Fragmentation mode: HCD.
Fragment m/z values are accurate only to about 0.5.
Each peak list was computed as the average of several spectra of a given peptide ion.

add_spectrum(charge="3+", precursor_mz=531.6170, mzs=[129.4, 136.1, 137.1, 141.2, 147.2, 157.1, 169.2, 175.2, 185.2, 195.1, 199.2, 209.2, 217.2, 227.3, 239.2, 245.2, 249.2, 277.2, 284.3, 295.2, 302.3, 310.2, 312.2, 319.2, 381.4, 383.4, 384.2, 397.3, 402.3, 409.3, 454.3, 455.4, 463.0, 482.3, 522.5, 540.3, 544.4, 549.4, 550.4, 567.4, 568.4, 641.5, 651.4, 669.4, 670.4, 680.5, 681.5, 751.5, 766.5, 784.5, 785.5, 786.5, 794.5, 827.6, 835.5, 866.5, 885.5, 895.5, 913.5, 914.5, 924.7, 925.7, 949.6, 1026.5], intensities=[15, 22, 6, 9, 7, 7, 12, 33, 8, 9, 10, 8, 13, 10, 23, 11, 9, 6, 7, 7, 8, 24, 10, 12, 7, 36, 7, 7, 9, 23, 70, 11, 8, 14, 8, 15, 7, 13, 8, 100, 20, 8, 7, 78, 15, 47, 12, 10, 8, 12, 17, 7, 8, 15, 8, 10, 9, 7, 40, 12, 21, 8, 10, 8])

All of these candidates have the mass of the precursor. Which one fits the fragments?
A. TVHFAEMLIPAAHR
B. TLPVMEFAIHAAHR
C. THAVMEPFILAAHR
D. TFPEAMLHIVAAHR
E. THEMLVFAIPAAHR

THAVMEPFILAAHR (C). Count of matched b and y ions: 7 for A, 6 for B, 20 for C, 9 for D and 7 for E.

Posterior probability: 99%
Fragment assignments:
y1 175.2
b2 239.2
y5²⁺ 284.3
y2-NH3 295.2
b3 310.2
y2 312.2
y3 383.4
y3+i 384.2
b4 409.3
y4 454.3
y4+i 455.4
y8²⁺ 463.0
b5 540.3
y5-H2O 549.4
y5 567.4
y5+i 568.4
b12²⁺ 641.5
b6-H2O 651.4
b6 669.4
b6+i 670.4
y6 680.5
y6+i 681.5
b7 766.5
y7 827.6
b8-H2O 895.5
b8 913.5
b8+i 914.5
y8 924.7
y8+i 925.7
b9 1026.5